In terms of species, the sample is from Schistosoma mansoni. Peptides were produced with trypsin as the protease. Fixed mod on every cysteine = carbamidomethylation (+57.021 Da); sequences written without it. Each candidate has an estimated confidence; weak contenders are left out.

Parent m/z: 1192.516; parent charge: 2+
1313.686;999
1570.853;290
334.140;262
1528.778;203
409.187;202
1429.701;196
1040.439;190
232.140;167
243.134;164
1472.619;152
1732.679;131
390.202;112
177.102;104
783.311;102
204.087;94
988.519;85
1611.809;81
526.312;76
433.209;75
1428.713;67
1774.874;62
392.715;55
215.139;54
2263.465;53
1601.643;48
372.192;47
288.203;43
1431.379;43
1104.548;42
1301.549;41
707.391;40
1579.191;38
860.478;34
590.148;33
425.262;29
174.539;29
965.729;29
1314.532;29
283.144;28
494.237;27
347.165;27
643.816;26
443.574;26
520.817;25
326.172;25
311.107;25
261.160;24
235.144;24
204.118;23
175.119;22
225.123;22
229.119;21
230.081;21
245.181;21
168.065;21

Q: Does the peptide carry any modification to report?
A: Modifications to report: none.

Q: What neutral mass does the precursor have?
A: A neutral mass of 2383.017 Da follows from (m/z − 1.00728) × 2.

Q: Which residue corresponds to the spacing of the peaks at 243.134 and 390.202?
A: For a gap of 147.068, the match is phenylalanine (F), with residue mass 147.068.

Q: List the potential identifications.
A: ELFYVMEGNNFGTVCEFDGR
Est. probability: 99%

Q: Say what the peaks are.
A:
175.12	y1
232.14	y2
347.17	y3
494.24	y4
783.31	y6
1040.44	y9
1301.55	y11
1472.62	y13
1601.64	y14
1732.68	y15
243.13	b2
390.20	b3
225.12	b2-H2O
372.19	b3-H2O
215.14	a2